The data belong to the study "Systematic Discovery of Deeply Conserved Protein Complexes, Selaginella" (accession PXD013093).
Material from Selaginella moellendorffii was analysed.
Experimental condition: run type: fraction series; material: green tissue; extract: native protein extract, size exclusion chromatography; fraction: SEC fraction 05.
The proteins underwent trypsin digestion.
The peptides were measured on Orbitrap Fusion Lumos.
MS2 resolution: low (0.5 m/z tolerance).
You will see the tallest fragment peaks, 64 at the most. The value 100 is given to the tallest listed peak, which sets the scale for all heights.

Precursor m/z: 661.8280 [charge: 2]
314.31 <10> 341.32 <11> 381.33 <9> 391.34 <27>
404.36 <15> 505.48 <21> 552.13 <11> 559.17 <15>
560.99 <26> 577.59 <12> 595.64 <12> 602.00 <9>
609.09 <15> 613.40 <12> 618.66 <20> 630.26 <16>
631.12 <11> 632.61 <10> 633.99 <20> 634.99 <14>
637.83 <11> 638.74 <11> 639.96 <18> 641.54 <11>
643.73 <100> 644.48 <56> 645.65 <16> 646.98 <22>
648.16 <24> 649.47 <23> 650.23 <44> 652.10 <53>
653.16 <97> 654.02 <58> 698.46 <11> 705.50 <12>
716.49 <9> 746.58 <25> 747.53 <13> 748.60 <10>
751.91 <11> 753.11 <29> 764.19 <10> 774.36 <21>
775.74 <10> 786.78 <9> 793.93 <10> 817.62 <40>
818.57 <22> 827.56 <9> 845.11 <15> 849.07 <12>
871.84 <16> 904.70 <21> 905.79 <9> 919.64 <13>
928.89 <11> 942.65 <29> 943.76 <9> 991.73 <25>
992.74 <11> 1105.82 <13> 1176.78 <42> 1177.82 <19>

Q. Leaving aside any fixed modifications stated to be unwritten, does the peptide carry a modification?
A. No, none.

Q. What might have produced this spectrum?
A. DSESSAQLTSGLK
Confidence: almost certain

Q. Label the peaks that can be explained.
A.
404.36: y4
505.48: y5 +T
618.66: y6 +L
746.58: y7 +Q
817.62: y8 +A
904.70: y9 +S
991.73: y10 +S
560.99: y11(2+) +E
705.50: b7
919.64: b9 +LT
1176.78: b12 +SGL
314.31: b3-18
391.34: a4
653.16: precursor-18(2+)
747.53: y7+i
905.79: y9+i
992.74: y10+i
1177.82: b12+i

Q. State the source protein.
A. Glucose-6-phosphate 1-dehydrogenase (SELMODRAFT_417577, D8S2X1), residues 226 to 238 (other genes whose proteins hold it: 1).

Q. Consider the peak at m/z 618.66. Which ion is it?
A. The peak at m/z 618.66 belongs to y6, i.e. the last 6 residues (LTSGLK), charge 1+.

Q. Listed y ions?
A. y4, y5, y6, y7, y8, y9, y10 and y11.

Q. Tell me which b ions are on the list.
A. b7, b9 and b12.